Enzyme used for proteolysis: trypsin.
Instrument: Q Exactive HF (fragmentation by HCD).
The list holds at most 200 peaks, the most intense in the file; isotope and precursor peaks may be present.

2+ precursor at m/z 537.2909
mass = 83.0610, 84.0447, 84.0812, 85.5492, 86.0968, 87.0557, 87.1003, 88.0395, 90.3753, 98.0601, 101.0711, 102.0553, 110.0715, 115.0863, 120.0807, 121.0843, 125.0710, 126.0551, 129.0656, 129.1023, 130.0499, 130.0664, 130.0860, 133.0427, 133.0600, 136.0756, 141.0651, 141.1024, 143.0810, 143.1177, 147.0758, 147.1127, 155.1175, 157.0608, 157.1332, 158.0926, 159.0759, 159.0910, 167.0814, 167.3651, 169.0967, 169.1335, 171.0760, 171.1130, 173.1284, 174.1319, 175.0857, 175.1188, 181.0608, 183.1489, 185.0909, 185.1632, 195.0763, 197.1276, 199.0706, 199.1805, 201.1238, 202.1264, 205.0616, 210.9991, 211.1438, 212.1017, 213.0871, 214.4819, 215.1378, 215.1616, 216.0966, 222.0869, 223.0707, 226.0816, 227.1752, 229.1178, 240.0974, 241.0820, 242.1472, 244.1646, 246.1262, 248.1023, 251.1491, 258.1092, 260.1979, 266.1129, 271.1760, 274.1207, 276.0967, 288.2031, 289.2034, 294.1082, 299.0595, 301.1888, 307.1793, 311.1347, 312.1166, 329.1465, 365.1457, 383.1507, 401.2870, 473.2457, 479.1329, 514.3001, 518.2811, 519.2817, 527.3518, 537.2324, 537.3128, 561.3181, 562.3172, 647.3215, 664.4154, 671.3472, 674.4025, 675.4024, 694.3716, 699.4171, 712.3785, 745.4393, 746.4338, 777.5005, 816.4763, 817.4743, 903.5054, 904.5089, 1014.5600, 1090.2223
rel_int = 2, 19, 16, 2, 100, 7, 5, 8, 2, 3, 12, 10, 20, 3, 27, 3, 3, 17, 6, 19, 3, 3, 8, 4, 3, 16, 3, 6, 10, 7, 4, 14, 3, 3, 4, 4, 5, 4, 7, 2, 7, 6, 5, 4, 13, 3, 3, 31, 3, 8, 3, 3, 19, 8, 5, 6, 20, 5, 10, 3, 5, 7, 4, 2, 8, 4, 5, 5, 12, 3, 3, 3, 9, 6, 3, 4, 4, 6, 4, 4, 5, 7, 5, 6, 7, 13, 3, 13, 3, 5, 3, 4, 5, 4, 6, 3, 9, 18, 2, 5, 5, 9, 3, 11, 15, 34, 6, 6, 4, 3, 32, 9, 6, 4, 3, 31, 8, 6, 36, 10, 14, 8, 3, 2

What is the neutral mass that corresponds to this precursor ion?
Subtract 1.00728 from the m/z and multiply the result by 2: 1072.567 Da.

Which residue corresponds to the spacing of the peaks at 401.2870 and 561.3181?
Between the peaks lies a gap of 160.0311, matching cysteine (C) with carbamidomethylation, for which the residue mass is 160.0306.

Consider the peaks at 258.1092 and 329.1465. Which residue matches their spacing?
The spacing comes out at 71.0373. That corresponds to alanine (A), residue mass 71.0371.

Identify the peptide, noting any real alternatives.
(ac)-QSAALC(cam)LLR 85%

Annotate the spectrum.
175.1188: y1+ | 288.2031: y2+ | 401.2870: y3+ | 561.3181: y4+ | 674.4025: y5+ | 745.4393: y6+ | 816.4763: y7+ | 903.5054: y8+ | 171.0760: b1+ | 258.1092: b2+ | 329.1465: b3+ | 158.0926: y1-NH3+ | 271.1760: y2-NH3+ | 240.0974: b2-H2O+ | 241.0820: b2-NH3+ | 311.1347: b3-H2O+ | 312.1166: b3-NH3+ | 143.0810: a1+ | 84.0447: immonium Q-NH3 | 86.0968: immonium L/I | 101.0711: immonium Q | 133.0427: immonium C(cam) | 87.1003: immonium L/I isotope | 289.2034: y2+ isotope | 562.3172: y4+ isotope | 675.4024: y5+ isotope | 817.4743: y7+ isotope | 904.5089: y8+ isotope